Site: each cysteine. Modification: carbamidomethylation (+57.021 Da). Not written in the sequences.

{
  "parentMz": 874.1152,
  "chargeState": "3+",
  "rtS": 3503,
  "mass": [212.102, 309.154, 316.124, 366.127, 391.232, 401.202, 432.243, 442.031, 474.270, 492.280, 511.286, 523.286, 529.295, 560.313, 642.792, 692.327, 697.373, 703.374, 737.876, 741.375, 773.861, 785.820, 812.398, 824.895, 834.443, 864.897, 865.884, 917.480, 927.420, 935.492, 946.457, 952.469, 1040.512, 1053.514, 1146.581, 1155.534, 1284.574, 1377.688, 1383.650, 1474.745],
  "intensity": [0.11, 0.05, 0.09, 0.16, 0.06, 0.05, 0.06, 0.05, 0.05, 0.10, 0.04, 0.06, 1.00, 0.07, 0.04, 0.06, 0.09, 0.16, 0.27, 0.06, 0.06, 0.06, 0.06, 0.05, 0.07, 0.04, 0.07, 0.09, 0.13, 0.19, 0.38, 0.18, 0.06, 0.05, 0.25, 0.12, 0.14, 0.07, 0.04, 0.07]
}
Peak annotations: [(432.243, "y4"), (529.295, "y5"), (741.375, "y7"), (952.469, "y9"), (1053.514, "y10"), (1377.688, "y13"), (1474.745, "y14"), (737.876, "y14++"), (316.124, "b4"), (834.443, "b9"), (935.492, "b10"), (1146.581, "b12"), (511.286, "y5-H2O"), (917.480, "b10-H2O"), (212.102, "internal PN"), (309.154, "internal PNP"), (391.232, "internal PPPV"), (492.280, "internal PPPVT"), (523.286, "internal PPNLT")]
Potential peptides:
- GGNSKPPPVTPNPPNLTPNPDPPTSK (90%)
Mods: none
Formula: C115H182N32O38
Theoretical neutral mass: 2619.3293 Da
Precursor mass error: -2.1 ppm
Intensity explained: 60%
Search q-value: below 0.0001
Taxon: Sparus aurata
Order not shown by the fragments: G1-S4, K5-V9, P11-N12, P14-L16, P18-N19, P20-D21, P23-K26

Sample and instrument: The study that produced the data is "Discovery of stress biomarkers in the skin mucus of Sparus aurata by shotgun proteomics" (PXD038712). Origin (species): Sparus aurata. Conditions of this sample: material: skin mucus; treatment: hypoxia. The protease used was trypsin. MS instrument: Q Exactive.